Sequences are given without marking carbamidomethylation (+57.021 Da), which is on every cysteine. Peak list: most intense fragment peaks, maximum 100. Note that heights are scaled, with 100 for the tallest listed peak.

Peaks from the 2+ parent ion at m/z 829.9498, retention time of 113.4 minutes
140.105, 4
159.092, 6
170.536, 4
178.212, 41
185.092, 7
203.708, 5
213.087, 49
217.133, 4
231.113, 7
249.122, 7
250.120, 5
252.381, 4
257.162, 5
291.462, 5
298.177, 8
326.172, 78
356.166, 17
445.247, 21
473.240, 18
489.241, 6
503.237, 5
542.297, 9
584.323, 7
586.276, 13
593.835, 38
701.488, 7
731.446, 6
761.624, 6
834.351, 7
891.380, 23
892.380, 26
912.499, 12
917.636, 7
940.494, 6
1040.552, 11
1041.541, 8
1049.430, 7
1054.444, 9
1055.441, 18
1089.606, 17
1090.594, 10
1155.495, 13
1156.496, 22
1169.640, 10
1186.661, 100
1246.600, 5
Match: PDLFPPNFKSQLQK
Assignment confidence: 90%
Molecular formula: C78H119N19O21
Calculated monoisotopic mass: 1657.8828 Da
Backbone bonds with an ion: 5 of 13
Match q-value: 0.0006
Precursor neutral mass: 1657.885 Da
Interpreted peaks:
185.092	a2
213.087	b2
257.162	y2-H2O
298.177	a3
326.172	b3
445.247	a4
473.240	b4
584.323	internal PPNFK
593.835	y10++
731.446	y6
1089.606	y9
1169.640	y10-NH3
1186.661	y10

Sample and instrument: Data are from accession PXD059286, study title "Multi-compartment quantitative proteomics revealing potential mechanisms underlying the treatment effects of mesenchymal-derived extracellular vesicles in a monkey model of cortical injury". The sample was sourced from Macaca mulatta. Conditions of this sample: material: depleted plasma; health: cortical injury of primary motor cortex; time: 14 days after injury (before second infusion). enzyme=trypsin. Fragment spectra were generated by HCD and measured on Orbitrap Fusion Lumos.